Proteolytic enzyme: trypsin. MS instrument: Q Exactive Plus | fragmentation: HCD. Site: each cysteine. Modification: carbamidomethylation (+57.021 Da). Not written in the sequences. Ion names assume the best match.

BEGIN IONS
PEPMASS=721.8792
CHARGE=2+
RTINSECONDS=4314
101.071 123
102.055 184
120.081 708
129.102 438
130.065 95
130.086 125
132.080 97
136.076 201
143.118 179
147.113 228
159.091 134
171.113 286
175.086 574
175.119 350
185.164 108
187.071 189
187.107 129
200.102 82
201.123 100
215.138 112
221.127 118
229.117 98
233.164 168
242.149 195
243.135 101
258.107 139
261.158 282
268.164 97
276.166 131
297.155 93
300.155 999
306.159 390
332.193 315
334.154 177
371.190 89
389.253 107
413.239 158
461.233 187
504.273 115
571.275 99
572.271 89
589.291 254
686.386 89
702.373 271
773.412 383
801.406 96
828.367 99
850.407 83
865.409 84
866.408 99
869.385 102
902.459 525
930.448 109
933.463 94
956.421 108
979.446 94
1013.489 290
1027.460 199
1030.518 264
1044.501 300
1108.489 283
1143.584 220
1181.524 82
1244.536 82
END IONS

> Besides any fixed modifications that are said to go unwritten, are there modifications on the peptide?
Yes. The peptide carries the following: deamidation on Q3.

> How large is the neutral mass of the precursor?
The neutral mass is 1441.744 Da, from (m/z − 1.00728) × 2.

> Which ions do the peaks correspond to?
* 300.155 = b3
* 902.459 = y8
* 129.102 = y1-H2O
* 773.412 = y7
* 332.193 = y3
* 1013.489 = y9-NH3
* 171.113 = b2
* 261.158 = y2
* 702.373 = y6
* 1030.518 = y9
* 589.291 = y5
* 147.113 = y1
* 1143.584 = y10
* 242.149 = internal LQ
* 187.071 = internal GQ[+0.9840]
* 461.233 = y4
* 102.055 = Imm-E
* 143.118 = a2
* 413.239 = b4
* 258.107 = internal QE
* 130.086 = y1-NH3
* 101.071 = Imm-Q
* 215.138 = internal Q[+0.9840]L-CO
* 243.135 = internal Q[+0.9840]L
* 571.275 = y5-H2O
* 572.271 = y5-NH3
* 371.190 = internal Q[+0.9840]LQ

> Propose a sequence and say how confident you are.
LGQ[+0.9840]LQEALQEANK, probability 0.99